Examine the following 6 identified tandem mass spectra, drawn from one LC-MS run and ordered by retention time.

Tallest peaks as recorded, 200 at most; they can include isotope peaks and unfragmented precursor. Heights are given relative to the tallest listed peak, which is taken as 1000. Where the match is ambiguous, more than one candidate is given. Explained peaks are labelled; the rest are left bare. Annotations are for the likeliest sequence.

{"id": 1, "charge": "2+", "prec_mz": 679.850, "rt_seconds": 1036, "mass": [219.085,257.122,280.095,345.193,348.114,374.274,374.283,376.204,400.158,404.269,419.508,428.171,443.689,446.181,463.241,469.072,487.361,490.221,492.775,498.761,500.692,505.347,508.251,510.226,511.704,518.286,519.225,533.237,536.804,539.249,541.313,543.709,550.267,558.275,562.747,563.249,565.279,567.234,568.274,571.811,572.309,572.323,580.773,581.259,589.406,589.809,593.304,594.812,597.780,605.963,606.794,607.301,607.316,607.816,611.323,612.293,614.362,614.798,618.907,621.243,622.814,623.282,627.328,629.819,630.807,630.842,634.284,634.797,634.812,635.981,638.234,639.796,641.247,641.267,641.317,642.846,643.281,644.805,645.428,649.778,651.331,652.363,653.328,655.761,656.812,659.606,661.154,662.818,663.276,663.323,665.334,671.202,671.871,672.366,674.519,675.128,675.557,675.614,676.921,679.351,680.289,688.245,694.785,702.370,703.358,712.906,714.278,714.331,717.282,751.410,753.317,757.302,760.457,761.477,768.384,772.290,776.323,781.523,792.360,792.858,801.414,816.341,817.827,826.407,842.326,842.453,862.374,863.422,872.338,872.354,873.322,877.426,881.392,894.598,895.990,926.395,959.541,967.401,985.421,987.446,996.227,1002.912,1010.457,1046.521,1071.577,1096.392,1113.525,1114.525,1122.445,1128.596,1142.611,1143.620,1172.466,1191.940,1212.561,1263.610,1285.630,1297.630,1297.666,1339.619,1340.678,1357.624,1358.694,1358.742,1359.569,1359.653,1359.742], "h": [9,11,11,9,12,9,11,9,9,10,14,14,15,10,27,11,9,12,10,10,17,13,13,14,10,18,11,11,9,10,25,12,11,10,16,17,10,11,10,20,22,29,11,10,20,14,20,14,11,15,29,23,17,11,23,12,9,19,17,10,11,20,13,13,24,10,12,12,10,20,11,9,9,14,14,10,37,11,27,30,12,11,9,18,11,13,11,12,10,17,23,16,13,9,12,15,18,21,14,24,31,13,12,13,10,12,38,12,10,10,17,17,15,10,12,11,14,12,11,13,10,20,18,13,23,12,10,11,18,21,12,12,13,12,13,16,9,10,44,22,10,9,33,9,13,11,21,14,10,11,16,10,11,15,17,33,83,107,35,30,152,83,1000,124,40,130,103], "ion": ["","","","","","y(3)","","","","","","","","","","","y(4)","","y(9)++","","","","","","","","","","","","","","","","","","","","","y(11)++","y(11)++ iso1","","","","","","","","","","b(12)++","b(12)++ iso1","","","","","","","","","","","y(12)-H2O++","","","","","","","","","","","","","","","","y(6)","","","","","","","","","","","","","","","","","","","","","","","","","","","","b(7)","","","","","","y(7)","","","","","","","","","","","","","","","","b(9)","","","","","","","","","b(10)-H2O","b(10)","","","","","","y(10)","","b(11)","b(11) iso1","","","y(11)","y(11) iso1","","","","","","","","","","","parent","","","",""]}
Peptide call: SEASSHDGTIKVK
Confidence: probable
Chemical formula: C56H95N17O22 | Monoisotopic mass: 1357.6838 Da | Observed mass: 1357.685 Da

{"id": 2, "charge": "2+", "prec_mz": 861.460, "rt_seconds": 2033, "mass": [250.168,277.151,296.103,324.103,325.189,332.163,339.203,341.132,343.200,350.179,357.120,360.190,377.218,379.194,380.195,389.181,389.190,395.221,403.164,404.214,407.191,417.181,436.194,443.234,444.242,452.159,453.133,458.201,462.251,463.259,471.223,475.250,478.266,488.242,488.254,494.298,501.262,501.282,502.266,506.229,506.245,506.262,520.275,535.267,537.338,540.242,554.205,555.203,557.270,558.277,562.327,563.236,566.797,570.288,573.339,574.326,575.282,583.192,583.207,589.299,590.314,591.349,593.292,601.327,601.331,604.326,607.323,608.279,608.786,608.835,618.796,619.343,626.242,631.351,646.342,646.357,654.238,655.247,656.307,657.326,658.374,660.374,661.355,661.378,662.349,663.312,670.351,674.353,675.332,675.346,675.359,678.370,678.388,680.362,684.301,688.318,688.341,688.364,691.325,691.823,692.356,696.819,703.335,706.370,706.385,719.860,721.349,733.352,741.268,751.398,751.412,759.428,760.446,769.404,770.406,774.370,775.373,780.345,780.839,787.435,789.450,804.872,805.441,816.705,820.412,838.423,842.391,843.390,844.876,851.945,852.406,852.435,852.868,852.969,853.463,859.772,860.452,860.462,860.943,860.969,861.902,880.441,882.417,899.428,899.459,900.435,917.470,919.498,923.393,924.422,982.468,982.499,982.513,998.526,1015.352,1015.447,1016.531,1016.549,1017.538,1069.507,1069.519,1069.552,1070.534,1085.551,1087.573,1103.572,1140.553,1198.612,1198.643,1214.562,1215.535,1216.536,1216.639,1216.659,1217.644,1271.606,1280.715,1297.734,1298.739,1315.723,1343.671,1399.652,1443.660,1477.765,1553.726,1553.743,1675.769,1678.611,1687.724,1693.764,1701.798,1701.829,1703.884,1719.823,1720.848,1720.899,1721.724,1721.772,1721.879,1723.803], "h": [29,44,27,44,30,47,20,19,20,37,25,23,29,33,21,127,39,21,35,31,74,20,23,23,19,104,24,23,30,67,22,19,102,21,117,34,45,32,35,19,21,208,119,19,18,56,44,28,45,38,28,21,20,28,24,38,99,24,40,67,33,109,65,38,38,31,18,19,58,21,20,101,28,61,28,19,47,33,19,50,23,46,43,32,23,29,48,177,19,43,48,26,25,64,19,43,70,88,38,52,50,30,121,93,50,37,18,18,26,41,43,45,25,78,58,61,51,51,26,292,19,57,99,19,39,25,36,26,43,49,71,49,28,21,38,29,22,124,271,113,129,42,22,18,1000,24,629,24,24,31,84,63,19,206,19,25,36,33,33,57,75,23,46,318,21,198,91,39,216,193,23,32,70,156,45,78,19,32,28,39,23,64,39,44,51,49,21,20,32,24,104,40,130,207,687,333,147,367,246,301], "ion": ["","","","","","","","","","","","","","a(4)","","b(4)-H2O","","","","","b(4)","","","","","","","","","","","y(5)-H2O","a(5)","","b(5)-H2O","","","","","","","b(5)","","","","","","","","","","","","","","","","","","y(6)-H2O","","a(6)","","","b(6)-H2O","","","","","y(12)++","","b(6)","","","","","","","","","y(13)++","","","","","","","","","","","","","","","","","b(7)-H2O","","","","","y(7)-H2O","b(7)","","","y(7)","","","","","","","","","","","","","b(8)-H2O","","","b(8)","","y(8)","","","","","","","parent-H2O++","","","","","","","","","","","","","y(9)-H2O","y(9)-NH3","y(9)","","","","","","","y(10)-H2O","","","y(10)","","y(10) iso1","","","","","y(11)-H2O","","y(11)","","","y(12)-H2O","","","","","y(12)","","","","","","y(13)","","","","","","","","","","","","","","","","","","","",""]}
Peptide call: GVSYVLSVPVNNTSGTK
Confidence: probable
Chemical formula: C75H124N20O26 | Monoisotopic mass: 1720.8996 Da | Observed mass: 1720.905 Da
Another precursor seems to contribute: YC[Carbamidomethyl]QMASGSSAGEFISK, charge 2, m/z 861.88; its peaks: 452.16: b(3), 494.30: y(4), 654.24: b(5), 680.36: y(6), 741.27: b(6), 751.40: y(7), 838.42: y(8), 1069.51: y(11), 1140.55: y(12), 1399.65: y(14)

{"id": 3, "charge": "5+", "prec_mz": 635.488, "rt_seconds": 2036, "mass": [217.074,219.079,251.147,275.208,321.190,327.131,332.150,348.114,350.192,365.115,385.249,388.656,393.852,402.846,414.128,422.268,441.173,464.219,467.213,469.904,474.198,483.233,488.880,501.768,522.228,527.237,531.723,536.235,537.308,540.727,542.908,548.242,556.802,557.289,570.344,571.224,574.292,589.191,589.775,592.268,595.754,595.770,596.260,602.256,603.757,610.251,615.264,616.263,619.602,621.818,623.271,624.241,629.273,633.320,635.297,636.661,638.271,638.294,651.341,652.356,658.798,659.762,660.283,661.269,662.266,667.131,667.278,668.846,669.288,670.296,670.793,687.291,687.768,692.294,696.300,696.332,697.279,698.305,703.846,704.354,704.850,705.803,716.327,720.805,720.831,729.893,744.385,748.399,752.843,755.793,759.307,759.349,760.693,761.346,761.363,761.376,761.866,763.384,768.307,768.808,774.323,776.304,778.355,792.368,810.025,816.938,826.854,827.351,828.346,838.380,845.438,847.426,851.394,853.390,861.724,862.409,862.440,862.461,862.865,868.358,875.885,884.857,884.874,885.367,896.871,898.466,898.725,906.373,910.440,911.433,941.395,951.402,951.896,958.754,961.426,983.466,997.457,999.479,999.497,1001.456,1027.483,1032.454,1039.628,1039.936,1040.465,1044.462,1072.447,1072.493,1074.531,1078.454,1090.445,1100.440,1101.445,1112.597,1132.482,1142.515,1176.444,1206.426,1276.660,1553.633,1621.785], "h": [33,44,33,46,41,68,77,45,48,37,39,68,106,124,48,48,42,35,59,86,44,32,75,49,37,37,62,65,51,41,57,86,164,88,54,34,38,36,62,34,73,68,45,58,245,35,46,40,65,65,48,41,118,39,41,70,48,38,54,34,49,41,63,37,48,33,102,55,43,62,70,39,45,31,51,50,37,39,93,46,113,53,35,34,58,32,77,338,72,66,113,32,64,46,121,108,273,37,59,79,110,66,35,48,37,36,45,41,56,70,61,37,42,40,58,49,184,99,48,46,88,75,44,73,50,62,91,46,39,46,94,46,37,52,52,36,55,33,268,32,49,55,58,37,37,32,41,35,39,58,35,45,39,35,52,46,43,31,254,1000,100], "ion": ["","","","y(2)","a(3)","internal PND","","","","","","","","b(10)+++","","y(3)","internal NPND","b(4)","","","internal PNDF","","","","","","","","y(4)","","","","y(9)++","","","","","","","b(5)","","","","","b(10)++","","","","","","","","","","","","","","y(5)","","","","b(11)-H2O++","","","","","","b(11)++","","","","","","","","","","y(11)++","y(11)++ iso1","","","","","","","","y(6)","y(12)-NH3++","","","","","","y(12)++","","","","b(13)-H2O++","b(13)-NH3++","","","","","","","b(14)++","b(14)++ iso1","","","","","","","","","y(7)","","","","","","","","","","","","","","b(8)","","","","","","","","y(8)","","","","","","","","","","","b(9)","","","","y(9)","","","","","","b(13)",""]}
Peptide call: YGKDQADYHQMTDVDMYIHNPNDFKK
Confidence: confident
Chemical formula: C139H201N37O45S2 | Monoisotopic mass: 3172.4019 Da | Observed mass: 3172.404 Da

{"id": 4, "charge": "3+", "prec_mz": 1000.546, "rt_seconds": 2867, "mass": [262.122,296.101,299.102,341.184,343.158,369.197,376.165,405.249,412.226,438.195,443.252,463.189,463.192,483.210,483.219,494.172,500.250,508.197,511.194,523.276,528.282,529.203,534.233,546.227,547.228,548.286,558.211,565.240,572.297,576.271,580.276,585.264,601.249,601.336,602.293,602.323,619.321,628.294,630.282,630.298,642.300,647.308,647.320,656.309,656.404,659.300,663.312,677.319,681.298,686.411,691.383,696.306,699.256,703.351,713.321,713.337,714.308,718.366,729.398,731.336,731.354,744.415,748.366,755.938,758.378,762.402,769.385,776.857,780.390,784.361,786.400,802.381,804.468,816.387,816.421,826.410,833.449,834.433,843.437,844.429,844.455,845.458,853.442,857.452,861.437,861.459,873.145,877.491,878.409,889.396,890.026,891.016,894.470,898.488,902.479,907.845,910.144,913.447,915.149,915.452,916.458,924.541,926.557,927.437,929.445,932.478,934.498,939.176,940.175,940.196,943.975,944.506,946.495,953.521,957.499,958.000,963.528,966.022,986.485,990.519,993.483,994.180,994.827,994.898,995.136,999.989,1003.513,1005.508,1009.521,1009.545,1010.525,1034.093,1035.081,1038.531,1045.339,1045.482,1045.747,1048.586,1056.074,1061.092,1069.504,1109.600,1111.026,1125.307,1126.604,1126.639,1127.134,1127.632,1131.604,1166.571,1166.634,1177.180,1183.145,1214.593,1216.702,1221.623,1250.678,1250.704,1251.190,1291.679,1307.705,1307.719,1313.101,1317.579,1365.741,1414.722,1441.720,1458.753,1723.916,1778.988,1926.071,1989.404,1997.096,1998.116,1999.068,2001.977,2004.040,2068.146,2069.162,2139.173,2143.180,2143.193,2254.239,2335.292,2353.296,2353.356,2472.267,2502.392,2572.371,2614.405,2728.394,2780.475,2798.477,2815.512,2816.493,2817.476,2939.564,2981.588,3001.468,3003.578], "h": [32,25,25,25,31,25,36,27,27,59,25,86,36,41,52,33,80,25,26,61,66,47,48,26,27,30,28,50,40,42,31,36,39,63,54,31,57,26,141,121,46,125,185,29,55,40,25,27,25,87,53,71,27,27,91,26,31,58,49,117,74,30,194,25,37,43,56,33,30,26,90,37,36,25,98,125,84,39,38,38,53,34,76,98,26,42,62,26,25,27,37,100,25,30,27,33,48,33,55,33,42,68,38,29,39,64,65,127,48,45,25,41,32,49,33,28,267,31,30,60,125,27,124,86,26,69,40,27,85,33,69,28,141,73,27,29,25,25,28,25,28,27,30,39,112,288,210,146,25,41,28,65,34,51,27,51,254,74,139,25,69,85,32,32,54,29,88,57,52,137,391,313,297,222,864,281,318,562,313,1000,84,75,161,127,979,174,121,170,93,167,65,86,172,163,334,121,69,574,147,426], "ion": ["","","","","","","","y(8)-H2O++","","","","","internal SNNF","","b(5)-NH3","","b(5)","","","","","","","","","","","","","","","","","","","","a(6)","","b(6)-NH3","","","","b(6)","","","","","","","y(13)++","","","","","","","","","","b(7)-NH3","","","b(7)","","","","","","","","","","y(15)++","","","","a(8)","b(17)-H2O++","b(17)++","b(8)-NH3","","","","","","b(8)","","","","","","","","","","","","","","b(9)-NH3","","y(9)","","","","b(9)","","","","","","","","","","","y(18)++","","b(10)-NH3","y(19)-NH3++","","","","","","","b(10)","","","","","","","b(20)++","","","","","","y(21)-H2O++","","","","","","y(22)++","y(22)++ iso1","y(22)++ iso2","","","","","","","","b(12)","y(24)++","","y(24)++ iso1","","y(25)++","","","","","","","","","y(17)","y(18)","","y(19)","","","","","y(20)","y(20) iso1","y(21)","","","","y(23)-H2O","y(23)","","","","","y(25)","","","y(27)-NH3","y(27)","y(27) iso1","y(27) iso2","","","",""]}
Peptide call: AISNNFTIAAAFGNVHGVYKPGNVVLTPK
Confidence: probable
Chemical formula: C138H215N37O38 | Monoisotopic mass: 2998.6029 Da | Source protein: Fructose-bisphosphate aldolase (D1632_02470, A0A3M7LDN2) | Location: 208-236 | Observed mass: 2998.616 Da

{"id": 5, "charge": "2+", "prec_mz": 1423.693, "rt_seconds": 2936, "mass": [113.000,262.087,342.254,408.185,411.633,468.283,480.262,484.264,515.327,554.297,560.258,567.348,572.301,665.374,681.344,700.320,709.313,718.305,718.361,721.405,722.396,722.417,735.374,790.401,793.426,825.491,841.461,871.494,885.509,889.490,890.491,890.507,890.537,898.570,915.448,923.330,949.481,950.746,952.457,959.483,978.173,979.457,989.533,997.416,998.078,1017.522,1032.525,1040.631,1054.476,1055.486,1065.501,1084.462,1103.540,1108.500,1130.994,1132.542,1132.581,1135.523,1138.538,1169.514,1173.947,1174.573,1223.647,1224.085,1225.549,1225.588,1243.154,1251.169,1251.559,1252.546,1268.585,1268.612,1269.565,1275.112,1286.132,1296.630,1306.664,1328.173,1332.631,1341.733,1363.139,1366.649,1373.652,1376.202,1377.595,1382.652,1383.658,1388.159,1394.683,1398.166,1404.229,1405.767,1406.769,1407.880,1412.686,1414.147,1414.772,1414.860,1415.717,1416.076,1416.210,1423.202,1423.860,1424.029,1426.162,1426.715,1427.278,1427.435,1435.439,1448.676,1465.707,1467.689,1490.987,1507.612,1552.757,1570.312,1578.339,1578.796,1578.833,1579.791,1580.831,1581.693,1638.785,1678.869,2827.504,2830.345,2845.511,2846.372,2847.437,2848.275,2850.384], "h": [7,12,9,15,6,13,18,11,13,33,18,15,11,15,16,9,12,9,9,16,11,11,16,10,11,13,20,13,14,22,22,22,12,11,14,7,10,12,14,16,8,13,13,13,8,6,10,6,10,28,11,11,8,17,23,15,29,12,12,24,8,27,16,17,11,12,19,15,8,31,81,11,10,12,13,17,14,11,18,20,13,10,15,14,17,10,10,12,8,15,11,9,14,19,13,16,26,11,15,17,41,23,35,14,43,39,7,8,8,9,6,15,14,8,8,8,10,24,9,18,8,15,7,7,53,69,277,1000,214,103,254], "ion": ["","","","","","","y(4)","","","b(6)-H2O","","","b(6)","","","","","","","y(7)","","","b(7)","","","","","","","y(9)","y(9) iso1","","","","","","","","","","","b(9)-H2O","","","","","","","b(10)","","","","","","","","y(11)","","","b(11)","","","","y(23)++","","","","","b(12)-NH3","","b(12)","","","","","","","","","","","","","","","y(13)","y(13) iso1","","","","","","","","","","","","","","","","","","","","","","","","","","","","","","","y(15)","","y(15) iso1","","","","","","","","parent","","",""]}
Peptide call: LATNTAYDFGDVPVSYDQPAGALYAAR
Confidence: probable
Chemical formula: C128H188N32O42 | Monoisotopic mass: 2845.3559 Da | Source protein: GEVED domain-containing protein (D1632_04955, A0A3M7LE63) | Location: 828-854 | Observed mass: 2845.371 Da

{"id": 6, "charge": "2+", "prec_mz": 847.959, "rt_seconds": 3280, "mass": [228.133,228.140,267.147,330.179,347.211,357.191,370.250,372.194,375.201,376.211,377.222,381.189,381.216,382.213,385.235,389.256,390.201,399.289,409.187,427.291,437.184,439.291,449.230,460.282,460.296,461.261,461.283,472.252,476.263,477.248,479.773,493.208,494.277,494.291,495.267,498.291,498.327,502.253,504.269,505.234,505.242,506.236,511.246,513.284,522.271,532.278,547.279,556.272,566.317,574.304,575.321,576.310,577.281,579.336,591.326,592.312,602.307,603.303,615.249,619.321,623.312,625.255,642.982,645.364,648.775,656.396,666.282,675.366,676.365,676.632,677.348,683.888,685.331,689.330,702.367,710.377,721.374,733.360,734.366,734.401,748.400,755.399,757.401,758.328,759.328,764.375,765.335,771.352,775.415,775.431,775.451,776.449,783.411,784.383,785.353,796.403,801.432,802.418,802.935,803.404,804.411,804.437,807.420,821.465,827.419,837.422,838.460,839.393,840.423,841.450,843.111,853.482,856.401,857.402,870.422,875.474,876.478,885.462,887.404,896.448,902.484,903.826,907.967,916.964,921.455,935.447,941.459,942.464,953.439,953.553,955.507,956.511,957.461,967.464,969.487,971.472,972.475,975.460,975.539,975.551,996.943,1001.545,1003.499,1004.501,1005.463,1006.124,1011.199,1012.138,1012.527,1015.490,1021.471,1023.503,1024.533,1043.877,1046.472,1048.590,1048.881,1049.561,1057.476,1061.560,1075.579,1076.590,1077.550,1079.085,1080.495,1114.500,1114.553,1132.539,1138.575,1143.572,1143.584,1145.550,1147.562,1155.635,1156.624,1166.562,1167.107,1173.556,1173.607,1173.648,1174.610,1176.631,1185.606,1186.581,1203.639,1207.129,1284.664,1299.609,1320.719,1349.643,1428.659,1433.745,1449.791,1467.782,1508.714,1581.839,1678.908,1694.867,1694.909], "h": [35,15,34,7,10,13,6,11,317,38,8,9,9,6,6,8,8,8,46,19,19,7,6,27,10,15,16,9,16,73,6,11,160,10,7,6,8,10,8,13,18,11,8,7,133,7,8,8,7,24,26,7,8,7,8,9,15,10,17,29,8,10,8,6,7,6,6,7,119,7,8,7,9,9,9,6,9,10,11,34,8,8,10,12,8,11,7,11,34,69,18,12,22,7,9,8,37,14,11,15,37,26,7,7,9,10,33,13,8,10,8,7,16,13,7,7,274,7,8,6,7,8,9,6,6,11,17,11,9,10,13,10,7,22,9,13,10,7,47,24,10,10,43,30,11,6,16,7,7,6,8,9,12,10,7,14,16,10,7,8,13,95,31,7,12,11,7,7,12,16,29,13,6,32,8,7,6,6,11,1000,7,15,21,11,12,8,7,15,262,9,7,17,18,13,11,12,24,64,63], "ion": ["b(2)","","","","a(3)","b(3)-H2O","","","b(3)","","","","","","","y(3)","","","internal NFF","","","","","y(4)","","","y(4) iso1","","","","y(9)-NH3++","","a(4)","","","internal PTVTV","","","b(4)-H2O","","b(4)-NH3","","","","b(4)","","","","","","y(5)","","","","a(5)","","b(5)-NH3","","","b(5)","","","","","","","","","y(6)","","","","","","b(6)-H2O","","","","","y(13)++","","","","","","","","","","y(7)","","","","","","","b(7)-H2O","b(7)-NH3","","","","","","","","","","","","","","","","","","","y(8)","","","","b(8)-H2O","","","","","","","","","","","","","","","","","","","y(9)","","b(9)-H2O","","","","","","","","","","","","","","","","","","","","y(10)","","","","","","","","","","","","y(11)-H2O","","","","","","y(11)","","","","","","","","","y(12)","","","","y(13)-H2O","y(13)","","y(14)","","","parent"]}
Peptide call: LNFFPTVTVTDATLR
Confidence: confident
Chemical formula: C78H123N19O23 | Monoisotopic mass: 1693.9039 Da | Observed mass: 1693.903 Da

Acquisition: Sample organism: Chryseobacterium nematophagum. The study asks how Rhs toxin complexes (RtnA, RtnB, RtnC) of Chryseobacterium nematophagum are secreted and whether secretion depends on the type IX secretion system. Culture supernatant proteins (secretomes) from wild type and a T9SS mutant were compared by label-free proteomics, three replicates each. The sample: material: culture supernatant (secreted proteins); genotype: wild type; time: overnight culture; extract: TCA precipitation. Digest: trypsin. Data were collected on timsTOF HT.